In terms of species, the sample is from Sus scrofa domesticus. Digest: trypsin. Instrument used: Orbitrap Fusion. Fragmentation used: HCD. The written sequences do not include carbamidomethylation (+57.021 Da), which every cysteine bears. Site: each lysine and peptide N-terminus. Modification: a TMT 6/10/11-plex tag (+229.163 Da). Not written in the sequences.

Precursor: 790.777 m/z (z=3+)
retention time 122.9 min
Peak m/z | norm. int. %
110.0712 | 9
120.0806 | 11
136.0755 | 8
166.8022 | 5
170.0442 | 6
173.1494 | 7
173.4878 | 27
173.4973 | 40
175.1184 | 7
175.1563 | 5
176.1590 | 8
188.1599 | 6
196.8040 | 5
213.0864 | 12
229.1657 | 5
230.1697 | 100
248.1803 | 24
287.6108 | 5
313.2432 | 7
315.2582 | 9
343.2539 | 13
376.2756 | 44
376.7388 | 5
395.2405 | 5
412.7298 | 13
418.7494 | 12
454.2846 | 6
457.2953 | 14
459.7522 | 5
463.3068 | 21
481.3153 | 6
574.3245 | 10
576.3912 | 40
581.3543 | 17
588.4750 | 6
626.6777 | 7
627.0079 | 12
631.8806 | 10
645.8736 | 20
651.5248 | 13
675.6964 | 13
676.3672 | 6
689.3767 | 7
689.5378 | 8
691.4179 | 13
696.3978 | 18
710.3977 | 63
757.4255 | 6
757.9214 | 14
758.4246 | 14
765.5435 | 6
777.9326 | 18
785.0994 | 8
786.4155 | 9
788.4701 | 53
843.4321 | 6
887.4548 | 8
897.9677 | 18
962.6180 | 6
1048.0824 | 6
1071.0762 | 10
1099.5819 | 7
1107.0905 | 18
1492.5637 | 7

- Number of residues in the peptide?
  Number of residues: 14.

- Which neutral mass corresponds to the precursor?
  A neutral mass of 2369.309 Da follows from (m/z − 1.00728) × 3.

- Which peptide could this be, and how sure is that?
  LNFKAEEEYPDLSK - 99%

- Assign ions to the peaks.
  tag ion = 230.17, b8 2+ = 710.40, y5 = 788.47, y1 = 376.28, y3 = 576.39, y2 = 463.31, b7 2+ = 645.87, b11 2+ = 897.97, b6 2+ = 581.35, b2 = 457.30, y4 = 691.42, b1 = 343.25, immonium F = 120.08, a1 = 315.26, precursor-NH3 3+ = 785.10, immonium Y = 136.08, b4 2+ = 481.32

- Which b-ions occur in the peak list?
  b1, b2, b4, b6, b7, b8 and b11.

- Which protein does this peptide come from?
  Creatine kinase M-type (CKM, Q5XLD3), residues 12 to 25.

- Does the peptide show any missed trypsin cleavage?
  1 missed: after K4.